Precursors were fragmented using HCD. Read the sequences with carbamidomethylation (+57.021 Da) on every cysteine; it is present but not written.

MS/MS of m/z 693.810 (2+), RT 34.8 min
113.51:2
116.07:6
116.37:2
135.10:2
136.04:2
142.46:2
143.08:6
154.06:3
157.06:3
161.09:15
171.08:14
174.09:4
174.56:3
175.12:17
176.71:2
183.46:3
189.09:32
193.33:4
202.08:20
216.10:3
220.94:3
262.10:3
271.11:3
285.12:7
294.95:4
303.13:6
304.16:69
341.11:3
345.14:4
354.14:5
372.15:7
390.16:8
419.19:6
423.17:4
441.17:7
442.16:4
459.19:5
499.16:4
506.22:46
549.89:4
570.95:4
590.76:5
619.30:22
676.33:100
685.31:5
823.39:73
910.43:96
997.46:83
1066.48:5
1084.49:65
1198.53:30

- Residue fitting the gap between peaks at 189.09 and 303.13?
  The spacing comes out at 114.04. That corresponds to asparagine (N), residue mass 114.04.

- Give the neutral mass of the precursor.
  A neutral mass of 1385.605 Da follows from (m/z − 1.00728) × 2.

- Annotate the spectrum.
  161.09 a(2), 171.08 b(2)-H2O, 174.09 internal NS-CO, 175.12 y(1), 189.09 b(2), 202.08 internal NS, 216.10 internal TN, 262.10 internal SSS, 285.12 b(3)-H2O, 303.13 b(3), 304.16 y(2), 372.15 b(4)-H2O, 390.16 b(4), 419.19 y(3), 459.19 b(5)-H2O, 506.22 y(4), 590.76 y(11)-H2O^2, 619.30 y(5), 676.33 y(6), 823.39 y(7), 910.43 y(8), 997.46 y(9), 1066.48 y(10)-H2O, 1084.49 y(10), 1198.53 y(11)

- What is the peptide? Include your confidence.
  - STNSSSFGLSDER (almost certain, 99%)

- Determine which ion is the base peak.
  The annotation at m/z 676.33 is y(6), which stands for the last 6 residues (GLSDER), charge 1+.

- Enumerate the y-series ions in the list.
  y1, y2, y3, y4, y5, y6, y7, y8, y9, y10 and y11.

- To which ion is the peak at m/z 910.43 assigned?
  At m/z 910.43 the ion is y(8), which denotes the last 8 residues (SFGLSDER), charge 1+.